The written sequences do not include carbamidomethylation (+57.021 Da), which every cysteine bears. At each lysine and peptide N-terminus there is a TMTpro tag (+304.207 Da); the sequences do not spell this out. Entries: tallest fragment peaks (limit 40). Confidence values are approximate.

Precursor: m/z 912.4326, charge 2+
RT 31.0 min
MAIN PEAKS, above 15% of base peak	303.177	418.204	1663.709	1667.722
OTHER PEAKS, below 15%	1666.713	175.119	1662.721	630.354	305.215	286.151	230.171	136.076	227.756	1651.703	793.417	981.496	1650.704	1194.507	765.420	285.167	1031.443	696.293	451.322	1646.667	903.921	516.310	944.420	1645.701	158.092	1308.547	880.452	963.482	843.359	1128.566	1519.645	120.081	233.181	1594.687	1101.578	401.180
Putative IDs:
#1 PNNYSTFYDDQR, 99%
Modifications: only the fixed ones
Monoisotopic mass: 1822.8447 Da
Mass error: +3.3 ppm
Matched intensity: 68%
Backbone bonds with an ion: 9 of 11
Species: Homo sapiens
Order not fixed by the main ion series: P1-N2, Y8-D9
Peaks accounted for: 175.119 [y1+ +R], 303.177 [y2+ +Q], 418.204 [y3+ +D], 696.293 [y5+ +YD], 843.359 [y6+ +F], 1031.443 [y8+ +ST], 1194.507 [y9+ +Y], 1308.547 [y10+ +N], 516.310 [b2+ +PN], 630.354 [b3+ +N], 793.417 [b4+ +Y], 880.452 [b5+ +S], 981.496 [b6+ +T], 1128.566 [b7+ +F], 158.092 [y1-NH3+], 285.167 [y2-H2O+], 286.151 [y2-NH3+], 401.180 [y3-NH3+], 963.482 [b6-H2O+], 765.420 [a4+], 903.921 [p-NH3++], 120.081 [imm. F], 136.076 [imm. Y], 305.215 [intact tag]

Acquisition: Species: Homo sapiens. Sample conditions: material: cells. Enzymatic digestion was performed using trypsin. Which fragmentation method? HCD.